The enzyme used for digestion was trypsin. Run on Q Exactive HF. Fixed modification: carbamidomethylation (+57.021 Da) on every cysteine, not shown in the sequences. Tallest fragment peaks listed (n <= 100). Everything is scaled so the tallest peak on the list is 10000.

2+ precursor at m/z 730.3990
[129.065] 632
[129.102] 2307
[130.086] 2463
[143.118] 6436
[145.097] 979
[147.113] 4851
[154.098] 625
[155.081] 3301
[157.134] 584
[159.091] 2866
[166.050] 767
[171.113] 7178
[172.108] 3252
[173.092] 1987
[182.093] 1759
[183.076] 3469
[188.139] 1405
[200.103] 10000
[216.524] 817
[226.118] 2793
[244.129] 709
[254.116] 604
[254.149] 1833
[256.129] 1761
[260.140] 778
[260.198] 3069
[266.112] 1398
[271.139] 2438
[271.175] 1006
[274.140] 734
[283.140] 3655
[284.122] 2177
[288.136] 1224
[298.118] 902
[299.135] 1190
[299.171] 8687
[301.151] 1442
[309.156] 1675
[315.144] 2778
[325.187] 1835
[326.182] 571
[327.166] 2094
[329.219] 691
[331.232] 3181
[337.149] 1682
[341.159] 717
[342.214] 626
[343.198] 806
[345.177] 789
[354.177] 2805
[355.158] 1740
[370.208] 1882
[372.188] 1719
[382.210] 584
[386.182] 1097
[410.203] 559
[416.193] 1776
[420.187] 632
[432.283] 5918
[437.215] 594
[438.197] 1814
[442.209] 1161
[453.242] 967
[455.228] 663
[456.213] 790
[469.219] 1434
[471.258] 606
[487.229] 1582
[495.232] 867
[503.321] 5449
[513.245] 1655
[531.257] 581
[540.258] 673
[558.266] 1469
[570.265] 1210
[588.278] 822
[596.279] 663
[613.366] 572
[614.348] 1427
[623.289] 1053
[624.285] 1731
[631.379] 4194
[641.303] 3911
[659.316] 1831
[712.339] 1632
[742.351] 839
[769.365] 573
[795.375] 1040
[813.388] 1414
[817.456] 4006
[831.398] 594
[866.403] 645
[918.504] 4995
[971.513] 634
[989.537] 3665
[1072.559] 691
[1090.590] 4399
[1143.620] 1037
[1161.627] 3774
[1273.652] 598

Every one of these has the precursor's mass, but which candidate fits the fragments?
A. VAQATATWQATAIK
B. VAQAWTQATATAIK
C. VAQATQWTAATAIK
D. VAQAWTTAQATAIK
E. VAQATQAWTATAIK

Select A (VAQATATWQATAIK). Matched b and y ions per candidate: 15 for A, 10 for B, 12 for C, 11 for D and 12 for E.

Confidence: almost certain, 99%
Labelled peaks: {"129.102": "y_1-H2O", "130.086": "y_1-NH3", "143.118": "a_2", "145.097": "internal AT-CO", "147.113": "y_1", "155.081": "internal AT-H2O", "159.091": "immonium W", "171.113": "b_2", "172.108": "internal AQ-CO", "173.092": "internal AT", "200.103": "internal AQ", "226.118": "internal ATA-H2O", "244.129": "internal ATA", "256.129": "internal TAT-H2O", "260.140": "internal TW-CO", "260.198": "y_2", "271.139": "internal AQA", "271.175": "a_3", "274.140": "internal TAT", "283.140": "internal QAT-H2O", "288.136": "internal TW", "299.171": "b_3", "301.151": "internal QAT", "315.144": "internal WQ", "331.232": "y_3", "342.214": "a_4", "345.177": "internal ATAT", "370.208": "b_4", "372.188": "internal AQAT", "386.182": "internal WQA", "416.193": "internal TWQ", "432.283": "y_4", "453.242": "b_5-H2O", "471.258": "b_5", "487.229": "internal ATWQ", "503.321": "y_5", "613.366": "y_6-H2O", "614.348": "y_6-NH3", "631.379": "y_6", "817.456": "y_7", "918.504": "y_8", "989.537": "y_9", "1090.590": "y_10", "1143.620": "y_11-H2O", "1161.627": "y_11"}